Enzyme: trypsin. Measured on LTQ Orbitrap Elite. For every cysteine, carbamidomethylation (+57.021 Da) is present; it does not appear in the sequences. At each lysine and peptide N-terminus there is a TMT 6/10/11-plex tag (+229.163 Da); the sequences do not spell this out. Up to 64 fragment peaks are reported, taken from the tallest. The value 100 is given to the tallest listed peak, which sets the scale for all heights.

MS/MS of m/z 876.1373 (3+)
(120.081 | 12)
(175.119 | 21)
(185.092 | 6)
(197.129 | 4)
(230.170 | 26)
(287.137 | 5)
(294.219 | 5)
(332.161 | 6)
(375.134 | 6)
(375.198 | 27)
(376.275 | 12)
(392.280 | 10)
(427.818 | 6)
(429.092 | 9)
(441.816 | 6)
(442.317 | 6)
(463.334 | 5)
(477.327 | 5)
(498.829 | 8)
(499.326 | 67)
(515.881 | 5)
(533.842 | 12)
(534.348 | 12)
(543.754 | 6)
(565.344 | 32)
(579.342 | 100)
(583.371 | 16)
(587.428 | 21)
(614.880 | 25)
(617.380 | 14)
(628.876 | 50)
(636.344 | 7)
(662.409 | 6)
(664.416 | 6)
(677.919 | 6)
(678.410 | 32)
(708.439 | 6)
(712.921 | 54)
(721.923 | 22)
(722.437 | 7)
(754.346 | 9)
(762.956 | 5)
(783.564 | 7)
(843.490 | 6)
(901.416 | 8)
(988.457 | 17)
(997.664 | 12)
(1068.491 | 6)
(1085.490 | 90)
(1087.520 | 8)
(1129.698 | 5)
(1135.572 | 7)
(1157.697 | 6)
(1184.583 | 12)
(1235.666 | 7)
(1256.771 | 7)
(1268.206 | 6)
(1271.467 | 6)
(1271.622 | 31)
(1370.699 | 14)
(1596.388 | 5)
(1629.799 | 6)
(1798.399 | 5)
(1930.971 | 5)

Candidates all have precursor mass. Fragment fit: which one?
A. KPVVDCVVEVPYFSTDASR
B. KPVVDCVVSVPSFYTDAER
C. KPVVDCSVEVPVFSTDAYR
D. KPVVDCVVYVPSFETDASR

Best fit: B
The b and y ion matches total 12 for A, 14 for B, 10 for C and 12 for D.

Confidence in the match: firm
Peak identities: 120.08 imm(F), 175.12 y1, 185.09 int PS, 197.13 int PV, 230.17 cleaved tag, 287.14 y2-17, 294.22 b1(2+), 332.16 int PSF, 375.13 int VDC, 375.20 y3, 392.28 b3(2+), 441.82 b4(2+), 442.32 b4(2+) isotope, 499.33 b5(2+), 579.34 b6(2+), 587.43 b1, 628.88 b7(2+), 678.41 b8(2+), 712.92 b9-18(2+), 721.92 b9(2+), 754.35 y6, 762.96 b10-17(2+), 901.42 y7, 1085.49 y9